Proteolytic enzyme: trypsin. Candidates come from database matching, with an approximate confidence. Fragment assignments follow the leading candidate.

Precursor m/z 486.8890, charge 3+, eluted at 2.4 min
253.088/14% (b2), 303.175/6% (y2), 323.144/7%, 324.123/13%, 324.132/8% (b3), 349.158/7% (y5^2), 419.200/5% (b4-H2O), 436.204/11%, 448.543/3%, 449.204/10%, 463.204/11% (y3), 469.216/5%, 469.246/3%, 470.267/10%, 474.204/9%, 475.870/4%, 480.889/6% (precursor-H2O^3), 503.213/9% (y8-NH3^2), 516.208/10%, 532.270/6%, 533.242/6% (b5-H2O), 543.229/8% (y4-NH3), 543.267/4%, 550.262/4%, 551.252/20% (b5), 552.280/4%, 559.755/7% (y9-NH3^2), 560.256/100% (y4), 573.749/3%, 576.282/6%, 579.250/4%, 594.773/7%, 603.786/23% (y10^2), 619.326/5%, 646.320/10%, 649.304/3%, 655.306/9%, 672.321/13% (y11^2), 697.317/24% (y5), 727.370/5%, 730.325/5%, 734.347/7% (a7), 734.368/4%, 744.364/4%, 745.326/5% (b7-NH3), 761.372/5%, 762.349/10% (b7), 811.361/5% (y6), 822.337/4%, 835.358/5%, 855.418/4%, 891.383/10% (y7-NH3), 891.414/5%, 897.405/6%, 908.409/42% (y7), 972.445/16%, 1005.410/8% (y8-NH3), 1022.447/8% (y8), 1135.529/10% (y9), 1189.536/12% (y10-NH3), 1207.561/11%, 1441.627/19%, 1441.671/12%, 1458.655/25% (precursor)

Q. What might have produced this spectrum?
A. DHALNPNHPC[Carbamidomethyl]QR - very high

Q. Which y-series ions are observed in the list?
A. y2, y3, y4, y5, y6, y7, y8, y9, y10 and y11.

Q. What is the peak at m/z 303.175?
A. The peak at m/z 303.175 is y2: the last 2 residues (QR), charge 1+.